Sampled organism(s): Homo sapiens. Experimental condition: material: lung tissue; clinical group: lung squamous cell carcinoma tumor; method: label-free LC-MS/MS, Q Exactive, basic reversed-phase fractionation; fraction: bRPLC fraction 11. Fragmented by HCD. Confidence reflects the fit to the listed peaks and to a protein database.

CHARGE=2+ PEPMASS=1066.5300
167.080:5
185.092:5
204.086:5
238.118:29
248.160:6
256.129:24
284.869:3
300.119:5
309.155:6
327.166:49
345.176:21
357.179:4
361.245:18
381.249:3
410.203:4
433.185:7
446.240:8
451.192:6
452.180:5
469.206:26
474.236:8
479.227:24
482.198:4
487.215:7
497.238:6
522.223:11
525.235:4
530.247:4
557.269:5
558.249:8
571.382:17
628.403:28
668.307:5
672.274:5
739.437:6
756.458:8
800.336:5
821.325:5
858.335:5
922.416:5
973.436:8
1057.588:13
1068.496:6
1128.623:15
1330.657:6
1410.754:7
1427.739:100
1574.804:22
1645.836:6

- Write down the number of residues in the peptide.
  The peptide is 21 residues long.

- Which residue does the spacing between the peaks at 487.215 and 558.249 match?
  The observed gap, 71.034, agrees with the residue mass of alanine (A), 71.037.

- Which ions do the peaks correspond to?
  internal PS-H2O (167.080), internal PS (185.092), internal PSA-H2O (238.118), y2 (248.160), internal PSA (256.129), internal PSD (300.119), internal PSAA (327.166), internal TPSA (357.179), y3 (361.245), internal GPIL (381.249), b5-H2O (469.206), internal PSAAF (474.236), b5 (487.215), b6 (558.249), y5 (571.382), y6 (628.403), y7-NH3 (739.437), y7 (756.458), y10 (1057.588), y11 (1128.623), y14 (1427.739), y15 (1574.804), y16 (1645.836)

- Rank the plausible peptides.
  (carb)-STPSAAFPSDATAEQGPILTK
Confidence: very strong

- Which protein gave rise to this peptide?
  Interleukin enhancer-binding factor 3 (ILF3, Q12906), residues 503 to 523.

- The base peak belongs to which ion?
  Ion y14 is the peak at m/z 1427.739: the last 14 residues (PSDATAEQGPILTK), charge 1+.